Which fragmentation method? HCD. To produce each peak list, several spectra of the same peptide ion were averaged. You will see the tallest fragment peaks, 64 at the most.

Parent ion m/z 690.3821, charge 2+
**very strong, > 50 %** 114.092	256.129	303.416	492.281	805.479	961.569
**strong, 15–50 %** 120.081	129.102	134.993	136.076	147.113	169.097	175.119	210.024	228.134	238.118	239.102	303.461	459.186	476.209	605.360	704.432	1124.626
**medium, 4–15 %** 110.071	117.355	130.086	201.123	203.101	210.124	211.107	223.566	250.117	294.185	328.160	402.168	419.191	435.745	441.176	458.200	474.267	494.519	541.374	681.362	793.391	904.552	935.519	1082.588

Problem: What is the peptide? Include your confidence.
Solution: [Acetyl]-VNYGVTVLPTFK
Certainty: 0.99

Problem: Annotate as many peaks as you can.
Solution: 147.113 is y_1; 294.185 is y_2; 492.281 is y_4; 605.360 is y_5; 704.432 is y_6; 805.479 is y_7; 904.552 is y_8; 961.569 is y_9; 1124.626 is y_10; 256.129 is b_2; 419.191 is b_3; 476.209 is b_4; 129.102 is y_1-H2O; 130.086 is y_1-NH3; 474.267 is y_4-H2O; 238.118 is b_2-H2O; 239.102 is b_2-NH3; 402.168 is b_3-NH3; 458.200 is b_4-H2O; 459.186 is b_4-NH3; 114.092 is a_1; 228.134 is a_2; 681.362 is p-H2O(2+); 201.123 is internal VT; 120.081 is imm. F; 136.076 is imm. Y

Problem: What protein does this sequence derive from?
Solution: Maltose/maltodextrin-binding periplasmic protein (malE, P0AEX9), residues 266 to 277.

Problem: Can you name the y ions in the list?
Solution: y1, y2, y4, y5, y6, y7, y8, y9 and y10.